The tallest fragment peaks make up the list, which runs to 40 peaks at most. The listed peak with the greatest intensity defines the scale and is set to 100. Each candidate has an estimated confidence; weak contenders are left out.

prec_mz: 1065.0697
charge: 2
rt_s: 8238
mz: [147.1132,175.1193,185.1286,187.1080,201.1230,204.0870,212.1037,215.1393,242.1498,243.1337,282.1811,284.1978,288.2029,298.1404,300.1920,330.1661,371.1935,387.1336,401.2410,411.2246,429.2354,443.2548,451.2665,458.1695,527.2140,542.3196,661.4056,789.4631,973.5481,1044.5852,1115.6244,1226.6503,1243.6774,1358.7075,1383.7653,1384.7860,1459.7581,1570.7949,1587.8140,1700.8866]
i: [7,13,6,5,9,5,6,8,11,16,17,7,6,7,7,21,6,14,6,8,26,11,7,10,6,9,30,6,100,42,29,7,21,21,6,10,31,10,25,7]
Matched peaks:
y1 +R 175.1193
y2 +L 288.2029
y3 +Y 451.2665
y5 +PL 661.4056
y7 +GA 789.4631
y9 +PS 973.5481
y10 +A 1044.5852
y11 +A 1115.6244
y12 +Q 1243.6774
y13 +D 1358.7075
y14 +T 1459.7581
y15 +Q 1587.8140
y16 +I 1700.8866
b2 +VS 187.1080
b3 +L 300.1920
b4 +E 429.2354
b5 +I 542.3196
y12-NH3 1226.6503
y15-NH3 1570.7949
b3-H2O 282.1811
b4-H2O 411.2246
a4 401.2410
internal SL 201.1230
internal LE-CO 215.1393
internal IQ 242.1498
internal LE 243.1337
internal SLE 330.1661
internal EIQ 371.1935
Leading candidate: VSLEIQTDQAAPSGAPLYLR
Match confidence: 99%
PTMs: none
Formula: C94H153N25O31
Backbone bonds with an ion: 15 of 19
Source protein: Fibronectin type-III domain-containing protein (let-805, Q9UB28)
Protein positions: 1387-1406
Species: Caenorhabditis elegans

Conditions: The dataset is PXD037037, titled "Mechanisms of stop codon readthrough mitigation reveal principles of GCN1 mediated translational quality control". The study's record names Caenorhabditis elegans and Homo sapiens. Proteins were digested with trypsin. Note that the data were acquired on Q Exactive HF with HCD fragmentation.